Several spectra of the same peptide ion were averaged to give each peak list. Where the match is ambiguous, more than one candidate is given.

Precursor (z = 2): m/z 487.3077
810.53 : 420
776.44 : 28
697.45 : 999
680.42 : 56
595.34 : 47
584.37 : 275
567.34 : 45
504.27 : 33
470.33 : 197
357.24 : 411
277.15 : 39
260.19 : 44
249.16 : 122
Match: YLLNLPIK
Match probability: 0.99
PTMs: none
Molecular formula: C48H80N10O11
Theoretical neutral mass: 972.6008 Da
Share of listed intensity explained: 97%
Bond coverage: 6 of 7
Matched peaks: 249.16 [a2], 260.19 [y2], 277.15 [b2], 357.24 [y3], 470.33 [y4], 504.27 [b4], 567.34 [y5-NH3], 584.37 [y5], 680.42 [y6-NH3], 697.45 [y6], 810.53 [y7]

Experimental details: Organism: Zea mays. The fragmentation method was CID.